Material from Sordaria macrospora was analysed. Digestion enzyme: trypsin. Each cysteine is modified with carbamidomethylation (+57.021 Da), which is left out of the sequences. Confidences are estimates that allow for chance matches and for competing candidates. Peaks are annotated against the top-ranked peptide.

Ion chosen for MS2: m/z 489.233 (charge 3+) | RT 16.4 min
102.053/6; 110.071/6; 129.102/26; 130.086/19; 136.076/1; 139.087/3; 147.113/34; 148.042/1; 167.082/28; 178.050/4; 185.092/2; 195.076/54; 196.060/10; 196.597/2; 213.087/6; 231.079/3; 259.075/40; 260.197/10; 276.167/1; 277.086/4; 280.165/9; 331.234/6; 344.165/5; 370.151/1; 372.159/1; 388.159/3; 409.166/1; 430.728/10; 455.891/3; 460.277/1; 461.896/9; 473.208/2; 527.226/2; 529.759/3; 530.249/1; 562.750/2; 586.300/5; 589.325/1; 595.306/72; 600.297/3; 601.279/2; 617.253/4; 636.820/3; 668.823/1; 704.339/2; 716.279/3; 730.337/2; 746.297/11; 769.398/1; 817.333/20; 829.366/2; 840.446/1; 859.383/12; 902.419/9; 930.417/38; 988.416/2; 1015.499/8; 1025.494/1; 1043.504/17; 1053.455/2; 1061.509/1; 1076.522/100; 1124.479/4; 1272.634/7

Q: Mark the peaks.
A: [(102.053, "a_1"), (129.102, "y_1-H2O"), (130.086, "y_1-NH3"), (147.113, "y_1"), (213.087, "b_2-CH4SO"), (259.075, "b_2-H2O"), (260.197, "y_2"), (277.086, "b_2"), (331.234, "y_3"), (344.165, "y_6-NH3 2+"), (372.159, "b_3-H2O"), (430.728, "y_7 2+"), (460.277, "y_4"), (473.208, "b_4-H2O"), (529.759, "y_9-H2O 2+"), (530.249, "y_9-NH3 2+"), (586.300, "y_10-H2O 2+"), (589.325, "y_5"), (595.306, "y_10 2+"), (668.823, "y_11 2+"), (1076.522, "y_9")]

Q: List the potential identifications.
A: EM[Oxidation]ITDRDEEALK
Assignment confidence: 0.99

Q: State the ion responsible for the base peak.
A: Ion y_9 is the peak at m/z 1076.522: the last 9 residues (TDRDEEALK), charge 1+.

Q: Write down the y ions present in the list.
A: y1, y2, y3, y4, y5, y7, y9, y10 and y11.